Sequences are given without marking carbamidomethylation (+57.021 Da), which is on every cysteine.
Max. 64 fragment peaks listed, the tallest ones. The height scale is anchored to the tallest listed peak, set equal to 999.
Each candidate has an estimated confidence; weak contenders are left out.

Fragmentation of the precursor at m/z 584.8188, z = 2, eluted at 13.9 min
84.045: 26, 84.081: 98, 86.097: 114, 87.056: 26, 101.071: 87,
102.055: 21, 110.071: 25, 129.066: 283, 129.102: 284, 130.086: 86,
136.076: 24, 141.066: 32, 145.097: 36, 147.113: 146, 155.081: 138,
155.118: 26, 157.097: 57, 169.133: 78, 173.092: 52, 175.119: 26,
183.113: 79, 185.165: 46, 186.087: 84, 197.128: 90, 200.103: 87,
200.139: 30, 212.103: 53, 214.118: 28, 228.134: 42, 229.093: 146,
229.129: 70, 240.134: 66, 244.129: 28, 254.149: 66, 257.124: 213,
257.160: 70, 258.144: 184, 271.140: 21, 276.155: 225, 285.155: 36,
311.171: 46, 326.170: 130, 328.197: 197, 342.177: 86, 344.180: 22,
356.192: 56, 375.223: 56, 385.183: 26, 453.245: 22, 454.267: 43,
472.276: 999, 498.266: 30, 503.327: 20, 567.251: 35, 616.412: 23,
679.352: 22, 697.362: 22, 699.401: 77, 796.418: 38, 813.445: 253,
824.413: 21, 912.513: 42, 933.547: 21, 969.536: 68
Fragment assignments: 147.113: y1, 276.155: y2, 375.223: y3, 472.276: y4, 699.401: y6, 813.445: y7, 912.513: y8, 969.536: y9, 129.066: b2, 200.103: b3, 257.124: b4, 356.192: b5, 697.362: b8, 129.102: y1-H2O, 130.086: y1-NH3, 258.144: y2-H2O, 454.267: y4-H2O, 796.418: y7-NH3, 567.251: b7-NH3, 679.352: b8-H2O, 101.071: a2, 229.129: a4, 328.197: a5, 157.097: int. GV, 169.133: int. PV-CO, 186.087: int. GAG, 197.128: int. PV, 200.139: int. NI-CO, 214.118: int. VN, 228.134: int. NI, 229.093: int. NN, 271.140: int. GVN, 285.155: int. GAGV, 326.170: int. PVE, 342.177: int. NNI, 385.183: int. GVNN, 84.045: imm E-H2O, 84.081: imm K-NH3, 86.097: imm L/I, 87.056: imm N, 102.055: imm E
Match: AGAGVNNIPVEK - 0.99
Modifications: none; Molecular formula: C50H85N15O17; Precursor error: -1.5 ppm; Bond coverage: 9 of 11; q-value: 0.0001; Protein: D-3-phosphoglycerate dehydrogenase (Cthe_3035, A3DJV2); Organism: Acetivibrio thermocellus; Precursor neutral mass: 1167.623 Da

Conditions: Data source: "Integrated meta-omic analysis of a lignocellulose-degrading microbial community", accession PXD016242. Experimental condition: organism: SEM1b microbial consortium (Ruminiclostridium thermocellum, Coprothermobacter proteolyticus, Methanothermobacter thermautotrophicus and others); material: cells from culture; medium: spruce cellulose medium; time: 13 h. Digestion: trypsin. The spectra come from Q Exactive, and fragmentation was by HCD.